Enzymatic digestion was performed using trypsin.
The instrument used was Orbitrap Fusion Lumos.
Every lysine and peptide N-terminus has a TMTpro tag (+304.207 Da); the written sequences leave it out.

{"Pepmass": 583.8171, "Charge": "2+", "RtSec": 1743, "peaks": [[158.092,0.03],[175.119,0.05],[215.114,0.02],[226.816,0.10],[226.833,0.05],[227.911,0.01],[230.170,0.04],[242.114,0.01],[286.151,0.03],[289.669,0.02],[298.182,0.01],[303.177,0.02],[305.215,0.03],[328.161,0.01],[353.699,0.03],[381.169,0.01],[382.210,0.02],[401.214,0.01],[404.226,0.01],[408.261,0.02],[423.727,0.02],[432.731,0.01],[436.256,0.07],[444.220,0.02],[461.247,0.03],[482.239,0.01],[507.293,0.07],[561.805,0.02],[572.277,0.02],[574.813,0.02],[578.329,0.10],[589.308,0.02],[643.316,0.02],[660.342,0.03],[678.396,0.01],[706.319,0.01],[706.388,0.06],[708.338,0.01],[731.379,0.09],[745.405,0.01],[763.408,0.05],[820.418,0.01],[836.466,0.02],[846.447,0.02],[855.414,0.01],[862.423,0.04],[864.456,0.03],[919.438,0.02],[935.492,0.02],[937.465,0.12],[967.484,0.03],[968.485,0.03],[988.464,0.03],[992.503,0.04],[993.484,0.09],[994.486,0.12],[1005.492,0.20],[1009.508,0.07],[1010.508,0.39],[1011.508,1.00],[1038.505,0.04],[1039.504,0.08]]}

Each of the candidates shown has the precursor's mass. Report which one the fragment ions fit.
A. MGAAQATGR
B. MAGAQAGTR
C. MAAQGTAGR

Which one? C, MAAQGTAGR. Matched b and y ions per candidate: 7 for A, 8 for B and 14 for C.

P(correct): 99%
Peak labels:
158.092  y1-NH3
175.119  y1
215.114  y2-NH3
286.151  y3-NH3
303.177  y3
305.215  tag ion
328.161  int AAQG
404.226  y4
408.261  a1
436.256  b1
444.220  y5-NH3
461.247  y5
507.293  b2
572.277  y6-NH3
574.813  precursor-H2O 2+
578.329  b3
589.308  y6
643.316  y7-NH3
660.342  y7
678.396  a4
706.388  b4
731.379  y8
745.405  b5-H2O
763.408  b5
836.466  a6
846.447  b6-H2O
864.456  b6
935.492  b7